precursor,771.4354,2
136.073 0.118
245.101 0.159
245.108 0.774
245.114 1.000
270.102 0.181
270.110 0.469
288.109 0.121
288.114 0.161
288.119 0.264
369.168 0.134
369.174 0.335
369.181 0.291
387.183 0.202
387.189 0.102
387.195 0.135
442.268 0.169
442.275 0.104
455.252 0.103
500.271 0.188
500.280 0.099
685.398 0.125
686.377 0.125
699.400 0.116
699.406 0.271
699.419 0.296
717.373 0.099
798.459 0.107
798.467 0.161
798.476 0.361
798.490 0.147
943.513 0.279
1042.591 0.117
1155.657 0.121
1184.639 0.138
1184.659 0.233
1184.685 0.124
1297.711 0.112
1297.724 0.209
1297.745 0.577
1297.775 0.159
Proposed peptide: ADTVIVGTVKAELPE
Probability correct: 99%
Mods: none; Molecular formula: C68H116N16O24; Precursor mass error: +13.9 ppm; Explained intensity: 44%; Bond coverage: 7 of 14; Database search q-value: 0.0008; Protein: Tumor necrosis factor receptor superfamily member 8 (TNFRSF8, P28908); Location: 522-536; Observed mass: 1540.856 Da; Order taken from the database: A1-T3, G7-V9, K10-E12, P14-E15
Fragment assignments: y2 at 245.114, y6 at 686.377, y9 at 943.513, y10 at 1042.591, y11 at 1155.657, b3 at 288.119, b4 at 387.189, b5 at 500.271, b12 at 1184.659, b13 at 1297.745, b3-H2O at 270.110, b4-H2O at 369.174, int(KAEL) at 442.268

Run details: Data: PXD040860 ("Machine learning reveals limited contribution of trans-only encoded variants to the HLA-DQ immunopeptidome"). This sample is of Homo sapiens origin. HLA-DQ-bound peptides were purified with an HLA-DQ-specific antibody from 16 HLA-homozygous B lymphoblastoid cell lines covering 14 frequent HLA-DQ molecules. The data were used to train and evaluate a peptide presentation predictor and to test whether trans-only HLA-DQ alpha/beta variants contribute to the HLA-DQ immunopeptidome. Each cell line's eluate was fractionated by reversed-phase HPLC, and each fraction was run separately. Sample conditions: run type: fraction series; strain: IHW09061; material: HLA-homozygous B lymphoblastoid cells; medium: RPMI with 15% fetal bovine serum and sodium pyruvate; extract: HLA-DQ-bound peptides (SPVL3 antibody affinity eluate); fraction: RP-HPLC fraction 22. The peptides were analyzed without enzymatic digestion. Recorded on TripleTOF 5600.